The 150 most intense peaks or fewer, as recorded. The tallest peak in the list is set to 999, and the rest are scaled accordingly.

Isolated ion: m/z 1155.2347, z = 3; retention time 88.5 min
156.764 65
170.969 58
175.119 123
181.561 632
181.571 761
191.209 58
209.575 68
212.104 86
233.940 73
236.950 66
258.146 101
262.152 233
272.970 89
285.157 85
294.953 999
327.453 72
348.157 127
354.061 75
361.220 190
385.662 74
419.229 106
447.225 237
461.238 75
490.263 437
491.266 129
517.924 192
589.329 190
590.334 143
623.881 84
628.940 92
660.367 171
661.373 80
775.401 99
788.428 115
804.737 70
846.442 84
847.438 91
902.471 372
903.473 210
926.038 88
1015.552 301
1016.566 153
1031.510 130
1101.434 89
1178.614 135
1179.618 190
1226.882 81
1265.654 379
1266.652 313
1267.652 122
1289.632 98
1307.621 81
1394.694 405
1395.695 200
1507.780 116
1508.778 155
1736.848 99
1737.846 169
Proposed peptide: PSYVLSGAAM[Oxidation]NTVYSK[Acetyl]NDLESYLNQAVEVSR, 0.99
Modified residues: oxidation on M10 and acetylation on K16
Chemical formula: C150H235N39O53S
Monoisotopic mass: 3462.6613 Da
Matched intensity: 59%
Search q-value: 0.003
From protein: Multifunctional protein URA2 (URA2, P07259)
Taxon: Saccharomyces cerevisiae
Precursor neutral mass: 3462.682 Da
Marked peaks: [(175.119, "y1"), (258.146, "int(SK[Acetyl])"), (262.152, "y2"), (285.157, "int(K[Acetyl]N)"), (348.157, "b3"), (361.220, "y3"), (419.229, "a4"), (447.225, "b4"), (490.263, "y4"), (491.266, "y4 13C"), (589.329, "y5"), (590.334, "y5 13C"), (660.367, "y6"), (661.373, "y6 13C"), (775.401, "b8"), (788.428, "y7"), (846.442, "b9"), (847.438, "b9 13C"), (902.471, "y8"), (903.473, "y8 13C"), (1015.552, "y9"), (1178.614, "y10"), (1179.618, "y10 13C"), (1265.654, "y11"), (1266.652, "y11 13C"), (1267.652, "y11 13C2"), (1289.632, "b13-H2O"), (1307.621, "b13"), (1394.694, "y12"), (1395.695, "y12 13C"), (1507.780, "y13"), (1508.778, "y13 13C"), (1736.848, "y15"), (1737.846, "y15 13C")]

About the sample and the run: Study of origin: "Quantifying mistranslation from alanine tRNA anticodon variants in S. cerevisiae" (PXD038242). Derived from Saccharomyces cerevisiae. Recorded for this sample: material: cells; medium: medium lacking leucine and uracil. Proteolysis: trypsin. Fragment spectra were generated by HCD and measured on Orbitrap Eclipse.